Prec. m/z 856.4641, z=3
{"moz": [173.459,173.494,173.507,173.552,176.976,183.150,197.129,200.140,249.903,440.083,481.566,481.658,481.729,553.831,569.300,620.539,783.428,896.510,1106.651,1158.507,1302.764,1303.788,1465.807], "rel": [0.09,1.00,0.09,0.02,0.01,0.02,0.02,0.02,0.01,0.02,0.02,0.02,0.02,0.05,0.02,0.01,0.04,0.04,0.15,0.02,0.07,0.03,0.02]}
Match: GAILNISSASGMYPVPLLTIYSATK
P(correct): 0.90
Calculated mass: 2566.3717 Da
Intensity explained: 22%
Bond coverage: 6 of 24
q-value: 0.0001
Observed mass: 2566.370 Da
Residues whose order the peaks leave open: G1-M12, P14-V15, P16-L17, T19-I20, Y21-K25
Interpreted peaks: 553.831 [y10 2+] | 569.300 [y5] | 783.428 [y7] | 896.510 [y8] | 1106.651 [y10] | 1302.764 [y12] | 1465.807 [y13]

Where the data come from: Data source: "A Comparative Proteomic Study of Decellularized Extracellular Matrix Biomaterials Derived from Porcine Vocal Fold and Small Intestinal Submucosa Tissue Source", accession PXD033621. Biological source: Sus scrofa. The sample: material: vocal fold; treatment: native (not decellularized). Digestion protease: trypsin. The measurements were made on Orbitrap Fusion.